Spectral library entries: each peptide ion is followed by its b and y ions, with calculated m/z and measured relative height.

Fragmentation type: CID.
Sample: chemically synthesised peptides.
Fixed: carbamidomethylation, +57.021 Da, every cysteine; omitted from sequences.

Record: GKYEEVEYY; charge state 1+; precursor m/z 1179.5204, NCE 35
-----
478.230 40 b4
607.272 80 b5
706.341 370 b6
835.383 390 b7
994.404 20 y7
998.447 999 b8
-----

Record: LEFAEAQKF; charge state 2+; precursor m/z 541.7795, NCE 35
-----
166.086 80 y1
243.134 460 b2
294.181 150 y2
311.663 20 y5 2+
390.202 110 b3
420.716 150 y7 2+
422.240 60 y3
459.240 130 b8 2+
461.239 100 b4
485.237 30 y8 2+
493.277 200 y4
590.282 150 b5
622.320 180 y5
661.319 100 b6
693.357 250 y6
789.378 290 b7
840.425 999 y7
917.473 230 b8
969.468 40 y8
-----

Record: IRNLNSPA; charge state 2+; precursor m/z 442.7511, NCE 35
-----
187.108 679 y2
270.192 100 b2
274.140 330 y3
349.701 30 b6 2+
384.235 50 b3
386.209 130 y7 2+
388.183 40 y4
398.227 190 b7 2+
497.319 100 b4
611.362 440 b5
615.310 100 y6
698.394 999 b6
-----

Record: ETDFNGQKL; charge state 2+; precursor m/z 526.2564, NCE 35
-----
231.098 70 b2
260.197 789 y2
346.124 53 b3
353.698 35 y6 2+
388.255 140 y3
411.211 315 y7 2+
445.277 999 y4
460.709 456 b8 2+
461.735 175 y8 2+
493.193 70 b4
559.320 876 y5
607.236 70 b5
664.257 35 b6
706.388 210 y6
792.316 175 b7
821.415 333 y7
920.411 105 b8
922.463 35 y8
-----

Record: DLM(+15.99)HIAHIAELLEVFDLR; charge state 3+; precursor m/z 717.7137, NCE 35
-----
288.203 280 y2
403.230 170 y3
417.700 60 b7 2+
446.250 10 y7 2+
474.242 110 b8 2+
509.761 120 b9 2+
550.298 490 y4
574.282 869 b10 2+
626.297 40 b5
630.824 999 b11 2+
649.367 490 y5
659.374 20 y11 2+
687.366 500 b12 2+
697.334 30 b6
751.887 679 b13 2+
763.422 30 y13 2+
778.409 879 y6
801.421 889 b14 2+
834.393 80 b7
874.956 370 b15 2+
888.494 50 y15 2+
891.493 410 y7
932.469 430 b16 2+
947.477 40 b8
962.011 50 y16 2+
989.011 170 b17 2+
1004.578 110 y8
1018.514 40 b9
1133.620 90 y9
1147.556 50 b10
1204.657 70 y10
1260.641 40 b11
1373.725 30 b12
-----

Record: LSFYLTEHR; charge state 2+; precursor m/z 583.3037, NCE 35
-----
175.119 50 y1
201.123 50 b2
312.178 250 y2
328.180 40 y5 2+
348.192 60 b3
409.711 140 y6 2+
441.220 200 y3
483.246 999 y7 2+
496.248 20 b8 2+
511.255 170 b4
526.762 699 y8 2+
542.268 869 y4
624.339 80 b5
655.352 949 y5
725.387 20 b6
818.416 939 y6
854.429 50 b7
965.484 270 y7
991.488 130 b8
1052.516 60 y8
-----

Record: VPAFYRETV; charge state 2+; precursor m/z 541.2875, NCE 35
-----
197.128 50 b2
268.166 20 b3
415.234 20 b4
432.224 20 b7 2+
443.227 10 y7 2+
482.748 120 b8 2+
491.753 999 y8 2+
504.278 30 y4
667.341 120 y5
814.409 100 y6
885.446 170 y7
964.489 10 b8
982.499 40 y8
-----

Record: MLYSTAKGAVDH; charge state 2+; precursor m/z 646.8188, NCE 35
-----
245.132 90 b2
271.104 140 y2
370.172 70 y3
398.207 30 b7 2+
399.709 30 y8 2+
408.195 110 b3
426.718 10 b8 2+
441.209 40 y4
443.225 70 y9 2+
462.236 40 b9 2+
495.227 40 b4
498.231 260 y5
524.757 999 y10 2+
569.284 150 b11 2+
581.299 180 y11 2+
596.275 40 b5
626.326 210 y6
667.312 60 b6
697.363 250 y7
795.407 40 b7
798.410 220 y8
852.428 30 b8
885.442 370 y9
923.466 110 b9
1022.534 180 b10
1048.506 440 y10
1137.561 509 b11
1161.590 20 y11
-----

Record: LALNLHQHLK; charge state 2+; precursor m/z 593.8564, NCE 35
-----
185.128 44 b2
260.197 111 y2
298.213 67 b3
388.232 44 y6 2+
397.256 244 y3
412.255 222 b4
445.254 444 y7 2+
464.262 400 b8 2+
501.796 666 y8 2+
520.804 355 b9 2+
525.340 444 b5
537.314 555 y9 2+
662.398 999 b6
775.457 222 y6
790.457 244 b7
889.500 377 y7
927.516 377 b8
1002.584 111 y8
1040.600 400 b9
1073.621 133 y9
-----